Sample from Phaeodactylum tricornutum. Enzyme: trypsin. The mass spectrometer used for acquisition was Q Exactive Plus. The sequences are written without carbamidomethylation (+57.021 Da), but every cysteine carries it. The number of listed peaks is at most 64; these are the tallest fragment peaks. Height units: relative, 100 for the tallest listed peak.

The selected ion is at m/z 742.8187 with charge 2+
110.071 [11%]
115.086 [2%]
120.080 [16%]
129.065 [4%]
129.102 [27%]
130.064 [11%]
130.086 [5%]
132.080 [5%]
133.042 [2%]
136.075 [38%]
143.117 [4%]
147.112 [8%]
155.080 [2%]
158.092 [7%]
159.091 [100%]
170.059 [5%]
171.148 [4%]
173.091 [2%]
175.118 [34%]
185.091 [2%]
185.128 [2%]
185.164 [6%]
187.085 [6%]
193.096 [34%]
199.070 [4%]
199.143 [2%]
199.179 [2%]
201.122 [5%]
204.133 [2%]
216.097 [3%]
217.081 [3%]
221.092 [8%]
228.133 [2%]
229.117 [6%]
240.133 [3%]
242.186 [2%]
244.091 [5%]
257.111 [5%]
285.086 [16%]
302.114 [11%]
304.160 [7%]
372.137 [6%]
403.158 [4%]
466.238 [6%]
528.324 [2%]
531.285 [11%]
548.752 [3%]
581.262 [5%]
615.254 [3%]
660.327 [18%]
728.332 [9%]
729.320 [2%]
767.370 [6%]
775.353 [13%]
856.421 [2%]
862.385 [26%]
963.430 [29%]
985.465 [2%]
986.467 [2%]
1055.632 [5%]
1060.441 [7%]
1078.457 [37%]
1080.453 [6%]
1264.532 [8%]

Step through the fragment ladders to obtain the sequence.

Since the precursor at m/z 742.8187 has charge 2+, its neutral mass is 1483.623 Da.

The y series goes from the C-terminus, and its starting value is water plus a proton (19.018):
y1 175.118: +156.100 = R
y2 304.160: +129.042 = E
y4 531.285: +227.125 = possibly A + R, or L/I + N, or Q + V
y5 660.327: +129.042 = E
y6 775.353: +115.026 = D
y7 862.385: +87.032 = S
y8 963.430: +101.045 = T
y9 1078.457: +115.027 = D
y10 1264.532: +186.075 = W
Interval from the last y ion to the full peptide (MH+): 220.10 = possibly G + Y

These steps get as far as (220.10 Da)WDTSDE(227.125 Da)ER, leaving the gaps open.

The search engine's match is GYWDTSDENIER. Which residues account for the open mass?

Gap 220.10 -> GY (220.085)
Gap 227.125 -> NI (227.127)
Total: 1483.622 Da calculated, 1483.623 Da from the precursor.

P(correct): 0.99
Assigned peaks: 175.118 is y1, 304.160 is y2, 531.285 is y4, 660.327 is y5, 775.353 is y6, 862.385 is y7, 963.430 is y8, 1078.457 is y9, 1264.532 is y10, 221.092 is b2, 158.092 is y1-NH3, 1060.441 is y9-H2O, 193.096 is a2, 199.070 is internal-DT-H2O, 216.097 is internal-EN-CO, 217.081 is internal-DT, 228.133 is internal-NI, 244.091 is internal-EN, 302.114 is internal-WD, 403.158 is internal-WDT, 136.075 is Imm-Y, 159.091 is Imm-W